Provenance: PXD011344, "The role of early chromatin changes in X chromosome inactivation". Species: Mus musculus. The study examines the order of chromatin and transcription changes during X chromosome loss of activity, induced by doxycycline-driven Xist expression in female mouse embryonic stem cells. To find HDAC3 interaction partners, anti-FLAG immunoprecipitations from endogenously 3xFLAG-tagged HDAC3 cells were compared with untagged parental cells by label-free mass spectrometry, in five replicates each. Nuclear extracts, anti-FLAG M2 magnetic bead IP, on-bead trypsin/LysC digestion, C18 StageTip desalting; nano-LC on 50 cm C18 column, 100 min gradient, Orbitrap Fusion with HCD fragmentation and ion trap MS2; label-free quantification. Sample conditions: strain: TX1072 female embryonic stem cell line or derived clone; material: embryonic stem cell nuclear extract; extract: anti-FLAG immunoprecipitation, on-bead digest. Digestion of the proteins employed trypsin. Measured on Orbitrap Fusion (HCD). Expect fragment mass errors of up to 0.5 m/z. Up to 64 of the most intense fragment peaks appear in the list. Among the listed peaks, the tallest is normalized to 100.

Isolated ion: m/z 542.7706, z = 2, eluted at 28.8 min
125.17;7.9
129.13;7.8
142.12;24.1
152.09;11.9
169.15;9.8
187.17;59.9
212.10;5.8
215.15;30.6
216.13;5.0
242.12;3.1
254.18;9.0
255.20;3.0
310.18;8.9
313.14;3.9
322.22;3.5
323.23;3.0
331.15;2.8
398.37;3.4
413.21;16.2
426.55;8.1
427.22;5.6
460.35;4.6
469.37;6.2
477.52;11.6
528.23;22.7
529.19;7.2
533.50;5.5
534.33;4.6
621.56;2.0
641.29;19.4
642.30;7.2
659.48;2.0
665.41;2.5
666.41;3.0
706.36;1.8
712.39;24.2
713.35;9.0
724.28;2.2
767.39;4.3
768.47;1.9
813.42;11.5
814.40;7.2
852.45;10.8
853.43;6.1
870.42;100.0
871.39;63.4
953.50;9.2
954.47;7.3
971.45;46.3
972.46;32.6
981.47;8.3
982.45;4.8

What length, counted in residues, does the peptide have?
The peptide has 10 residues.

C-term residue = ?
K (lysine).

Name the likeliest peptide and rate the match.
LTGTAIDCYK
Est. probability: 99%

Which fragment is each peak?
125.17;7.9 none
129.13;7.8 y1-H2O
142.12;24.1 none
152.09;11.9 none
169.15;9.8 none
187.17;59.9 a2
212.10;5.8 none
215.15;30.6 b2
216.13;5.0 none
242.12;3.1 none
254.18;9.0 b3-H2O
255.20;3.0 none
310.18;8.9 y2
313.14;3.9 none
322.22;3.5 none
323.23;3.0 none
331.15;2.8 none
398.37;3.4 none
413.21;16.2 y3
426.55;8.1 none
427.22;5.6 none
460.35;4.6 none
469.37;6.2 none
477.52;11.6 none
528.23;22.7 y4
529.19;7.2 y4 isotope
533.50;5.5 none
534.33;4.6 none
621.56;2.0 none
641.29;19.4 y5
642.30;7.2 y5 isotope
659.48;2.0 none
665.41;2.5 none
666.41;3.0 none
706.36;1.8 none
712.39;24.2 y6
713.35;9.0 y6 isotope
724.28;2.2 none
767.39;4.3 none
768.47;1.9 none
813.42;11.5 y7
814.40;7.2 y7 isotope
852.45;10.8 y8-H2O
853.43;6.1 none
870.42;100.0 y8
871.39;63.4 y8 isotope
953.50;9.2 y9-H2O
954.47;7.3 none
971.45;46.3 y9
972.46;32.6 y9 isotope
981.47;8.3 none
982.45;4.8 none

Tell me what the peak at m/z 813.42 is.
The identity of the m/z 813.42 peak is y7: the last 7 residues (TAIDCYK), charge 1+.

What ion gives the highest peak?
Peak m/z 870.42 -> y8: the last 8 residues (GTAIDCYK), charge 1+.

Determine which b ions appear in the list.
b2.

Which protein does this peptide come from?
Pre-mRNA-splicing factor 38A (Prpf38a, Q4FK66), residues 109 to 118.